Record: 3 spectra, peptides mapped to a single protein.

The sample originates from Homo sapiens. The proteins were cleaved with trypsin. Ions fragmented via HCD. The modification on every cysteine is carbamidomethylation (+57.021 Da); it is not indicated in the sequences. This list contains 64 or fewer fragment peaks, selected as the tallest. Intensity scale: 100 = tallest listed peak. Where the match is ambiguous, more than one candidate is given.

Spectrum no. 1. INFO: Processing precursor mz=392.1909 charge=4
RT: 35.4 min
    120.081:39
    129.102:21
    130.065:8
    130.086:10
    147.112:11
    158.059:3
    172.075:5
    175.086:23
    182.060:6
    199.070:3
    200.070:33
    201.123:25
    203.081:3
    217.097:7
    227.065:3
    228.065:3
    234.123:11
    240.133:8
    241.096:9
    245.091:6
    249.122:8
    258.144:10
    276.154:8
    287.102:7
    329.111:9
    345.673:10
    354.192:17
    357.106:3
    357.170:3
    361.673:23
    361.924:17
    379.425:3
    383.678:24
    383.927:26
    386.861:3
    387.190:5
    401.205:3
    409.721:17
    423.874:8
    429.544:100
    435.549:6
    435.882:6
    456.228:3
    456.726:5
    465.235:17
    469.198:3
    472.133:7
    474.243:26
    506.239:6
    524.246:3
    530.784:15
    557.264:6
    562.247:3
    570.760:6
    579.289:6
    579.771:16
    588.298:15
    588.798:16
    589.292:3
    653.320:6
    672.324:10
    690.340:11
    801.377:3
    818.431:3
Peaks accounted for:
147.112,y1 +K
276.154,y2 +E
690.340,y5 +ERE
345.673,y5 2+
818.431,y6 +K
409.721,y6 2+
474.243,y7 2+ +E
530.784,y8 2+ +L
354.192,y8 3+
588.298,y9 2+ +D
435.549,y10 3+ +E
129.102,y1-H2O
130.086,y1-NH3
258.144,y2-H2O
387.190,y3-H2O
672.324,y5-H2O
401.205,y6-NH3 2+
465.235,y7-H2O 2+
579.289,y9-H2O 2+
245.091,b2-NH3
234.123,a2
120.081,imm F
435.882,y10 3+ 13C
588.798,y9 2+ 13C
First choice: NFEDLEKEREEK 0.99

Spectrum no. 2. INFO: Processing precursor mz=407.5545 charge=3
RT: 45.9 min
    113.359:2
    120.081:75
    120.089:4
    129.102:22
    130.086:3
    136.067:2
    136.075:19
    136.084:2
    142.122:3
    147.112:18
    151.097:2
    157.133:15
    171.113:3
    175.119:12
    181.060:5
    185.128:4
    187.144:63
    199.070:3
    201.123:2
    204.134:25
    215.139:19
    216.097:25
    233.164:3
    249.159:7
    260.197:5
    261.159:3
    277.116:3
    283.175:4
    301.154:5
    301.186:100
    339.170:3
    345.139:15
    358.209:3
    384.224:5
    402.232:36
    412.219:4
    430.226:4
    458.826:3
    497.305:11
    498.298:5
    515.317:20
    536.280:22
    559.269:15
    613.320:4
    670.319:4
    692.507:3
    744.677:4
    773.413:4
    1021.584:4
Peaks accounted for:
147.112,y1 +K
204.134,y2 +G
301.186,y3 +P
151.097,y3 2+
402.232,y4 +T
515.317,y5 +L
215.139,b2 +TI
430.226,b4 +SQ
559.269,b5 +E
129.102,y1-H2O
130.086,y1-NH3
283.175,y3-H2O
384.224,y4-H2O
497.305,y5-H2O
249.159,y5-H2O 2+
773.413,y7-H2O
412.219,b4-H2O
187.144,a2
201.123,internal-IS
216.097,internal-SQ
233.164,internal-FL-CO
261.159,internal-FL
277.116,internal-EF
345.139,internal-SQE
120.081,imm F
First choice: TISQEFLTPGK 0.99

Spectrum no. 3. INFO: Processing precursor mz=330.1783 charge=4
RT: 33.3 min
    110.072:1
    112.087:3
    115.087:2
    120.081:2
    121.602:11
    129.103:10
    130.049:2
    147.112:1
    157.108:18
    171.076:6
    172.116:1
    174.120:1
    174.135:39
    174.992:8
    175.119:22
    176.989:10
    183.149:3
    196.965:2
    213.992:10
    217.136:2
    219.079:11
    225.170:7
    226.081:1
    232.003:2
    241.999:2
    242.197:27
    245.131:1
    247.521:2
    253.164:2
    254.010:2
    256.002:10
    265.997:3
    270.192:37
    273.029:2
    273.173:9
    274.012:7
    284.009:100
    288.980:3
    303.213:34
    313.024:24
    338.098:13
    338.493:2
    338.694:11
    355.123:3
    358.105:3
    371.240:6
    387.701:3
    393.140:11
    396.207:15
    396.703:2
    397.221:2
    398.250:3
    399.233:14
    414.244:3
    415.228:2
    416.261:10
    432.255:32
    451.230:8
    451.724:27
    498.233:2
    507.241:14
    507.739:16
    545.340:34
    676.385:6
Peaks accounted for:
175.119,y1 +R
303.213,y2 +K
432.255,y3 +E
545.340,y4 +L
273.173,y4 2+
676.385,y5 +M
338.694,y5 2+
396.207,y6 2+ +D
270.192,b2 +RI
399.233,b3 +E
157.108,y1-H2O
414.244,y3-H2O
415.228,y3-NH3
451.230,y7-H2O 2+
451.724,y7-NH3 2+
253.164,b2-NH3
242.197,a2
371.240,a3
217.136,internal-ML-CO
245.131,internal-ML
112.087,imm R-NH3
First choice: RIEQDMLEKR 0.99

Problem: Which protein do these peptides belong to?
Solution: Nexilin (NEXN, Q0ZGT2).

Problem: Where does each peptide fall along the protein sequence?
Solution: RIEQDMLEKR (128-137), NFEDLEKEREEK (188-199), TISQEFLTPGK (363-373).

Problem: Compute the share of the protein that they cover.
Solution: Sequence coverage: 33/675 residues, 5%.